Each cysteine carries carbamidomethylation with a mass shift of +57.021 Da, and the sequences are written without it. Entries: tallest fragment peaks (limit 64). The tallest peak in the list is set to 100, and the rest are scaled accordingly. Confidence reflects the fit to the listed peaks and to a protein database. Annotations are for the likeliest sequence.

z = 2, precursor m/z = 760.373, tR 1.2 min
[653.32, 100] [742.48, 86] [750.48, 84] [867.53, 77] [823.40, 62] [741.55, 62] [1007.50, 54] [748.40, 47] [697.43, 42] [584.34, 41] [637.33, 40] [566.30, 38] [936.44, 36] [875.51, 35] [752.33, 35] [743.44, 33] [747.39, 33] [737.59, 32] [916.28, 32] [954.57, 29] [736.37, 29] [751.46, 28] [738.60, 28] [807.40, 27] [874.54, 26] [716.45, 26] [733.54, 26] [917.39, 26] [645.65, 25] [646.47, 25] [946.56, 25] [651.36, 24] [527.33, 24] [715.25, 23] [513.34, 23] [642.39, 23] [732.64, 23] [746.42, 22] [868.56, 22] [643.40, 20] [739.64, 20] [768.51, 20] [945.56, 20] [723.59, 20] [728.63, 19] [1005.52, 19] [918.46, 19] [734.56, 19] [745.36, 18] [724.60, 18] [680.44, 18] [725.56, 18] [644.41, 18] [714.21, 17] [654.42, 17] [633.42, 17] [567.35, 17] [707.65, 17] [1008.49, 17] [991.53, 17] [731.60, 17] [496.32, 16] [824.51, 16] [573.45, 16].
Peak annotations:
566.30  y4
653.32  y5
752.33  y6
823.40  y7
936.44  y8
1007.50  y9
513.34  b5
584.34  b6
697.43  b7
768.51  b8
867.53  b9
954.57  b10
496.32  b5-NH3
680.44  b7-NH3
750.48  b8-H2O
654.42  y5 M+1
824.51  y7 M+1
868.56  b9 M+1
1008.49  y9 M+1
Matches: {"GIDQVALAVSEM(ox)DR": "99%"}
PTMs: oxidation on M12; Formula: C62H106N18O24S; Share of listed intensity explained: 39%; Backbone bonds with an ion: 6 of 13; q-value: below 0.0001; Observed mass: 1518.731 Da

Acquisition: Proteolysis: trypsin. Spectra were acquired on LTQ Orbitrap Velos. Fragment tolerance: 0.5 m/z.